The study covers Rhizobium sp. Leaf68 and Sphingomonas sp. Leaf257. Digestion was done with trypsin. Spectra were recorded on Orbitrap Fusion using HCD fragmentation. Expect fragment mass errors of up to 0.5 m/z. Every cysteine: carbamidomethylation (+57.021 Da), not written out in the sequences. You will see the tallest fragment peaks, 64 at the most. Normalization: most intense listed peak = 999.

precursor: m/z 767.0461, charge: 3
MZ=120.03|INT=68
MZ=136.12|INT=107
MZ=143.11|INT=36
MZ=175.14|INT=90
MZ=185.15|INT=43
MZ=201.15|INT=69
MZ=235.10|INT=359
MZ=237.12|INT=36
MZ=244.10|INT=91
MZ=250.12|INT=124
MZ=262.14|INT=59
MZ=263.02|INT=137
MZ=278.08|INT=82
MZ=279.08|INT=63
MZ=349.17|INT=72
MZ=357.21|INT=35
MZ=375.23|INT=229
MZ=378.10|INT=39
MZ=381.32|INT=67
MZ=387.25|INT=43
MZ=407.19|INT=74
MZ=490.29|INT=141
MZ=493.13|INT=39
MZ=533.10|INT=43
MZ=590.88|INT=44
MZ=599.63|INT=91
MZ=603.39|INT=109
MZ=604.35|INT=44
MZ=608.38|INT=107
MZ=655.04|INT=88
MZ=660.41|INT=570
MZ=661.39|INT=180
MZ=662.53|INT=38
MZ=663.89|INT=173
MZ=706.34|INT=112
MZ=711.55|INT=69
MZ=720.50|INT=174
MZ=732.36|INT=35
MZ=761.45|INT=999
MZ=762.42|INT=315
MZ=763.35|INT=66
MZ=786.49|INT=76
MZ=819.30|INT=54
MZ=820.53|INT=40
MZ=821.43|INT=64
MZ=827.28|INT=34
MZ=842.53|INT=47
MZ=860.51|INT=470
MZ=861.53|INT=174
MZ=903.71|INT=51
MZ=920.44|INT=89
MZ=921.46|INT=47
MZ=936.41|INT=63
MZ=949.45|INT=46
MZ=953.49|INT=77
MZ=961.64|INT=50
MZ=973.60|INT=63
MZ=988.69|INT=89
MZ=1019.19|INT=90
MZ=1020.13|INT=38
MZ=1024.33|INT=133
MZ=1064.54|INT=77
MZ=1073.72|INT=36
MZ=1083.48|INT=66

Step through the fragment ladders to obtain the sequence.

A neutral mass of 2298.116 Da follows from the precursor at m/z 767.0461 with charge 3+.

With water plus a proton (19.018) as the starting point, the y ladder from the C-terminus reads:
y1 175.14: +156.12 = R
y2 262.14: +87.00 = S
y3 375.23: +113.09 = L/I
y4 490.29: +115.06 = D
y5 603.39: +113.10 = L/I
y6 660.41: +57.02 = G
y7 761.45: +101.04 = T
y8 860.51: +99.06 = V
y9 973.60: +113.09 = L/I
Gap between the last y ion and the whole peptide (MH+): 1325.52 = a gap of unknown composition

b series, read from the N-terminus, beginning at a proton (1.007):
b2 263.02: +262.01 = a mass that would fit D + F, or D + M(+15.99), or M + M, or V + Y
b3 378.10: +115.08 = D
b4 493.13: +115.03 = D
b6 706.34: +213.21 = a mass that would fit G + R, or N + V
b7 819.30: +112.96 = L/I
b8 920.44: +101.14 = T
b9 1083.48: +163.04 = Y

Between the cleavages of b 1083.48 and y 973.60, by the precursor mass: 243.05 = a mass that would fit D + K/Q, or E + N, or G + W, or R + S

So far the sequence reads {262.01}DD{213.21}LTY{243.05}LVTGLDLSR, with masses in place of the unread parts. L is written for L/I.

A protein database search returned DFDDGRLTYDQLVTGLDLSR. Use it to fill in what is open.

262.01: DF, 262.095 by calculation
213.21: GR, 213.123 by calculation
243.05: DQ, 243.086 by calculation
The peptide's calculated mass is 2298.113 Da.

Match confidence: near certain, 99%
Fragment assignments: imm F = 120.03, imm Y = 136.12, y1 = 175.14, a2 = 235.10, y2-H2O = 244.10, y2 = 262.14, b2 = 263.02, y3-H2O = 357.21, y3 = 375.23, b3 = 378.10, y7^2 = 381.32, y4 = 490.29, b4 = 493.13, y5 = 603.39, y5 iso1 = 604.35, b11-H2O^2 = 655.04, y6 = 660.41, y6 iso1 = 661.39, b11^2 = 663.89, b6 = 706.34, b12^2 = 720.50, y7 = 761.45, y7 iso1 = 762.42, b7 = 819.30, y8-H2O = 842.53, y8 = 860.51, y8 iso1 = 861.53, b8 = 920.44, b8 iso1 = 921.46, y17^2 = 961.64, y9 = 973.60, y18^2 = 1019.19, b9 = 1083.48